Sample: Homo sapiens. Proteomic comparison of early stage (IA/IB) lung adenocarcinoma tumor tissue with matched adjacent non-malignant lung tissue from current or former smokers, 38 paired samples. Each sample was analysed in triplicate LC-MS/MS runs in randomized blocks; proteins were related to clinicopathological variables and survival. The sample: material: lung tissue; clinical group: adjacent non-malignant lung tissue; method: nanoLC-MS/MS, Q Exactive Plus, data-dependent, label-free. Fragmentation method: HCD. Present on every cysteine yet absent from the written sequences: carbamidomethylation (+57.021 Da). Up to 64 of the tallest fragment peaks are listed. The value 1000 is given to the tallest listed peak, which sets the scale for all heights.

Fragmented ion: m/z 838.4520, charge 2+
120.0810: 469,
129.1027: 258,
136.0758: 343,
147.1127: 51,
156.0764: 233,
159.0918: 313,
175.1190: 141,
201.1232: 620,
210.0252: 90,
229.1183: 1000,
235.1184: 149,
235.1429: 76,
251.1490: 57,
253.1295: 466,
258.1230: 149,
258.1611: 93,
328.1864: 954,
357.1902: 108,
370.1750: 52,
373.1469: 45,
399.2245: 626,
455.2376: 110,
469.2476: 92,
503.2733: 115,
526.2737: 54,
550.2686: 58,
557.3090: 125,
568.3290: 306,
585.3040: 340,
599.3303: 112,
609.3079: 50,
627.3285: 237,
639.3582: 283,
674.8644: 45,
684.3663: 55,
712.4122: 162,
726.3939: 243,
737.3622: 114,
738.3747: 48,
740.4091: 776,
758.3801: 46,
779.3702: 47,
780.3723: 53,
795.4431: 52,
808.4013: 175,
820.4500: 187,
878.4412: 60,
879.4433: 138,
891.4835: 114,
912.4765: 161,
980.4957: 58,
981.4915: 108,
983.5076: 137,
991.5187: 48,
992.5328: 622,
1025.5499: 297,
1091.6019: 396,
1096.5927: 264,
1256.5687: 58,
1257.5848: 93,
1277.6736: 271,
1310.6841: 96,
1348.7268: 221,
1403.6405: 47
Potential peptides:
1. DLVAWVTAGFLHIPH 99%
Modifications: none | Calculated mass: 1674.8882 Da | Precursor error: +0.7 ppm | Matched intensity: 59% | Protein: Amine oxidase [copper-containing] 3 (AOC3, Q16853) | Organism: Homo sapiens | Measured neutral mass: 1674.889 Da
Ion assignments: 120.08 is Imm-F, 156.08 is y1, 159.09 is Imm-W, 201.12 is a2, 229.12 is b2, 235.12 is y2-H2O, 251.15 is internal LH, 253.13 is y2, 258.12 is internal AW, 328.19 is b3, 357.19 is internal VAW, 399.22 is b4, 455.24 is internal GFLH, 503.27 is y4, 557.31 is a5, 585.30 is b5, 674.86 is y12^2, 684.37 is b6, 820.45 is y7, 891.48 is y8, 992.53 is y9, 1091.60 is y10, 1277.67 is y11, 1310.68 is b12, 1348.73 is y12